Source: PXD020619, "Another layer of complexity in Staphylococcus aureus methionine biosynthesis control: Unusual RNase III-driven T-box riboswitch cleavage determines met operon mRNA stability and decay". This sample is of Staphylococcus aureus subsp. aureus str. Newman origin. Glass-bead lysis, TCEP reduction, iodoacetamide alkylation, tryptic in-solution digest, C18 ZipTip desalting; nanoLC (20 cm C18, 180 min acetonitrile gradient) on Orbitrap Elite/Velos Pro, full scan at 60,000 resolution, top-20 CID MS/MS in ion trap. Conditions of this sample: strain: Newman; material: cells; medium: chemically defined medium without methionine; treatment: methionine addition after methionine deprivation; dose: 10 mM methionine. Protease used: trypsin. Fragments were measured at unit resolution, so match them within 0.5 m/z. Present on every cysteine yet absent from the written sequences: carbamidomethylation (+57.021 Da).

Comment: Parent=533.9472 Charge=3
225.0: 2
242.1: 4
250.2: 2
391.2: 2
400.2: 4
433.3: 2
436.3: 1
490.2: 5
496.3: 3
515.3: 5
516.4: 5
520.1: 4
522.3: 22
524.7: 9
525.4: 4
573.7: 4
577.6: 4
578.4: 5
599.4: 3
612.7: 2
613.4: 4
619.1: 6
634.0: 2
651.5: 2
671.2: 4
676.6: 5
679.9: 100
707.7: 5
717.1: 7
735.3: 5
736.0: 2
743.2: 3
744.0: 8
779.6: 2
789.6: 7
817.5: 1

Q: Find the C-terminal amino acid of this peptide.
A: That is arginine (R).

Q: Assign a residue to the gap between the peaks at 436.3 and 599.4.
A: The two peaks differ by 163.1; this matches tyrosine (Y), residue mass 163.1.

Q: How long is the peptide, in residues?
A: 13 residues.

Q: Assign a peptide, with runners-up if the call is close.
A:
1. LQGFNTNILYHNR[Label:13C(6)15N(4)], probability 0.99

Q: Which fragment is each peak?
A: 242.1 b2+ | 436.3 y3+ | 599.4 y4+ | 679.9 y11++ | 744.0 y12++

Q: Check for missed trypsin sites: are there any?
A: No, none.

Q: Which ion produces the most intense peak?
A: What appears at m/z 679.9 is y11++, namely the last 11 residues (GFNTNILYHNR), charge 2+.

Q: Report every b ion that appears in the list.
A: b2.

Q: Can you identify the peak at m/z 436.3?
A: At m/z 436.3: y3+, corresponding to the last 3 residues (HNR), charge 1+.